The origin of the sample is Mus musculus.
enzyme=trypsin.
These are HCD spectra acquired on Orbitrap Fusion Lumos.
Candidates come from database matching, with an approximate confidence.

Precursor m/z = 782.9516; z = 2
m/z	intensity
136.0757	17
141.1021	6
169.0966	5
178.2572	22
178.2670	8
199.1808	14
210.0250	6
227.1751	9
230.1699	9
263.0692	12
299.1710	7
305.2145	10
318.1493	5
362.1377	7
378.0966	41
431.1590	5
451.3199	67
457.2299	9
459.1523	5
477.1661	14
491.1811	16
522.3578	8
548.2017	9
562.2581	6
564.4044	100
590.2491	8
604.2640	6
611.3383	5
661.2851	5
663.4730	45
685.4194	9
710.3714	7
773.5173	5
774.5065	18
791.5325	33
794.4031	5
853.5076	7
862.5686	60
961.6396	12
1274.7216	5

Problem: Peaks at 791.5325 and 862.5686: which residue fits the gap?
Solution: Gap 71.0361: alanine (A), residue mass 71.0371.

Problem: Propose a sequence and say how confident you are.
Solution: LIDDM[Oxidation]VAQVLK[TMTpro]
Assignment confidence: 99%

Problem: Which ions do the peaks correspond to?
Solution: 451.3199 = y1, 564.4044 = y2, 663.4730 = y3, 791.5325 = y4, 862.5686 = y5, 961.6396 = y6, 227.1751 = b2, 457.2299 = b4, 604.2640 = b5, 773.5173 = y4-H2O, 774.5065 = y4-NH3, 1274.7216 = y9-CH4SO, 710.3714 = b7-CH4SO, 199.1808 = a2, 263.0692 = DM[Oxidation] internal, 299.1710 = VAQ internal, 318.1493 = M[Oxidation]VA internal, 362.1377 = DM[Oxidation]V internal, 378.0966 = DDM[Oxidation] internal, 477.1661 = DDM[Oxidation]V internal, 491.1811 = IDDM[Oxidation] internal, 305.2145 = whole tag

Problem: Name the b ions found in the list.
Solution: b2, b4 and b5.